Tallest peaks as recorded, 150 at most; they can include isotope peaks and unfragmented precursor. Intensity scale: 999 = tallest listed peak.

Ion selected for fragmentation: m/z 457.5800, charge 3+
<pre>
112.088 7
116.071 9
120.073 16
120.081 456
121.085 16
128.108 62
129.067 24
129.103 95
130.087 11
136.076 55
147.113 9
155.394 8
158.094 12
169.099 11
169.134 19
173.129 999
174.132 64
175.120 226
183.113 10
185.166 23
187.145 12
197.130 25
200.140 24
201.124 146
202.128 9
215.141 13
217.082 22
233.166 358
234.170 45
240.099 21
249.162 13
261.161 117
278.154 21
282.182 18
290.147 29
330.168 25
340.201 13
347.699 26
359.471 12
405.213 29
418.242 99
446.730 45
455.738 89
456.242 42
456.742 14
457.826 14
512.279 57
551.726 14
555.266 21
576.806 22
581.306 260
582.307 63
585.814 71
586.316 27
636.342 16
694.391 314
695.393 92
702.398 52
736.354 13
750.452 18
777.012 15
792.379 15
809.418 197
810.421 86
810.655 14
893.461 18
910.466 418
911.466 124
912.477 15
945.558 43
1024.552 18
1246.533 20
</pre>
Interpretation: SLFLTDLYKDR, probability 90%
Elemental formula: C63H99N15O19; Matched intensity: 87%; Backbone bonds with an ion: 9 of 10; Protein match: Septin-5 (SEPTIN5, Q99719); Residues: 63-73; Protein's organism: Homo sapiens; Observed mass: 1369.718 Da; Order taken from the database: S1-L2
What each peak is: 173.129 = a2 | 120.081 = imm. F | 910.466 = y7 | 233.166 = LF-CO internal | 694.391 = y5 | 581.306 = y4 | 175.120 = y1 | 809.418 = y6 | 201.124 = b2 | 911.466 = y7 13C | 261.161 = LF internal | 418.242 = y3 | 695.393 = y5 13C | 455.738 = y7 2+ | 810.421 = y6 13C | 585.814 = y9 2+ | 174.132 = a2 13C | 582.307 = y4 13C | 512.279 = y8 2+ | 136.076 = imm. Y | 446.730 = y7-H2O 2+ | 234.170 = LF-CO internal 13C | 456.242 = y7 2+ 13C | 290.147 = y2 | 405.213 = y6 2+ | 586.316 = y9 2+ 13C | 347.699 = y5 2+ | 197.130 = LT-H2O internal | 330.168 = LTD internal | 217.082 = TD internal | 576.806 = y9-H2O 2+ | 121.085 = imm. F 13C | 912.477 = y7 13C2 | 456.742 = y7 2+ 13C2 | 215.141 = LT internal | 187.145 = LT-CO internal | 158.094 = y1-NH3 | 183.113 = b2-H2O | 202.128 = b2 13C | 112.088 = imm. R-NH3

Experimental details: Source organism: Homo sapiens. How were the ions fragmented? By HCD.